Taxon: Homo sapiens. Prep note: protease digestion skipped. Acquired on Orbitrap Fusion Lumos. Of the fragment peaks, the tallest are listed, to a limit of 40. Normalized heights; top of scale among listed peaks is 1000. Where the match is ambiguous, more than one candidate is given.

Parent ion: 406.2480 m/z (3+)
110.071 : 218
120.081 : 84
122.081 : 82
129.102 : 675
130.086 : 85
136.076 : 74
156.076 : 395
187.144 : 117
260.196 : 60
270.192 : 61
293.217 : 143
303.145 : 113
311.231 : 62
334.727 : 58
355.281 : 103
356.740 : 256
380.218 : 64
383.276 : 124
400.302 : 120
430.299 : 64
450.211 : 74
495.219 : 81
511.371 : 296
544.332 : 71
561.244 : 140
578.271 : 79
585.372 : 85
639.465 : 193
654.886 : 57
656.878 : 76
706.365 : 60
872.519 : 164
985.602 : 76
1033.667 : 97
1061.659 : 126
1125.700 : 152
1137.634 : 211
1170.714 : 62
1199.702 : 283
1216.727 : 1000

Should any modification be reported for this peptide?
Modifications to report: none.

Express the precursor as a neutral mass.
1215.722 Da; that is (m/z − 1.00728) times 3.

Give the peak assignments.
156.076 -> y1 +H, 303.145 -> y2 +F, 450.211 -> y3 +F, 578.271 -> y4 +Q, 706.365 -> y5 +K, 270.192 -> b2 +RL, 383.276 -> b3 +L, 511.371 -> b4 +K, 639.465 -> b5 +K, 1061.659 -> b8 +QFF, 561.244 -> y4-17, 311.231 -> b5-18^2+, 355.281 -> a3, 1033.667 -> a8, 1216.727 -> precursor, 110.071 -> imm H, 120.081 -> imm F

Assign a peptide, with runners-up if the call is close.
1) RLLKKQFFH (confident)

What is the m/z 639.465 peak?
The ion b5 gives the peak at m/z 639.465; it corresponds to the first 5 residues (RLLKK), charge 1+.

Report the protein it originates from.
Translocation protein SEC62 (SEC62, Q99442), residues 84 to 92.

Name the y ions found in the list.
y1, y2, y3, y4 and y5.